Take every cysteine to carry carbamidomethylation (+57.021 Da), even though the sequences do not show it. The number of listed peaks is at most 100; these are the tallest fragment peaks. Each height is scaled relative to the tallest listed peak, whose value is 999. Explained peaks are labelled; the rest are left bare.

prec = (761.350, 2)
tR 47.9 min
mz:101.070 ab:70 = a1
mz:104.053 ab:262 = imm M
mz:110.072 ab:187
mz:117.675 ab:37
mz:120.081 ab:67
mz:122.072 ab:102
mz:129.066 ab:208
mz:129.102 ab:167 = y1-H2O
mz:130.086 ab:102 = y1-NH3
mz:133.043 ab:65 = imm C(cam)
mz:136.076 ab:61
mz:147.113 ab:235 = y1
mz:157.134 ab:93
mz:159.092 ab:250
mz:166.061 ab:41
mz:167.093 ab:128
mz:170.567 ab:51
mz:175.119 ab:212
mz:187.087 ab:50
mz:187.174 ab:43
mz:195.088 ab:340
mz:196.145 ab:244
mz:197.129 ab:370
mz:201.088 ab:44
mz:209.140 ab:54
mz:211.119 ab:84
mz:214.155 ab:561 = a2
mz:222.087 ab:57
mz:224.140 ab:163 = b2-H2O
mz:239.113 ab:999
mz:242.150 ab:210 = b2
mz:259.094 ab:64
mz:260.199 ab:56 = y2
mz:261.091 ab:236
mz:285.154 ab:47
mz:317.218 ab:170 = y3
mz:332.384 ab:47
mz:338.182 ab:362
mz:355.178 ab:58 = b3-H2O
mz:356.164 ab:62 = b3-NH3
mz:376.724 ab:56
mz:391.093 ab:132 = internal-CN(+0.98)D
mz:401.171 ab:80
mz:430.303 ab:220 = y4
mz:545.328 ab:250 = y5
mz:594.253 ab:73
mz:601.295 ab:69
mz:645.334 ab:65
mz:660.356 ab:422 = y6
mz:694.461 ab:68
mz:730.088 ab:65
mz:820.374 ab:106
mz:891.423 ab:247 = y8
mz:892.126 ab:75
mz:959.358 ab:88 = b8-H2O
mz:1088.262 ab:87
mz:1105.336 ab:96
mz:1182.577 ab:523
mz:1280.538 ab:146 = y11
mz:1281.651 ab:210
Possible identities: {"QIMEEACN(+0.98)DLGLK": "99%"}
Formula: C62H104N16O24S2; Monoisotopic mass: 1520.6851 Da; Intensity explained: 38%; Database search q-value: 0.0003; Precursor neutral mass: 1520.685 Da; Stretches of unproven order: Q1-I2, M3-E5, A6-C7

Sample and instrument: Sample conditions: material: cell pellet. The digest was prepared with trypsin. Acquisition was done on Q Exactive.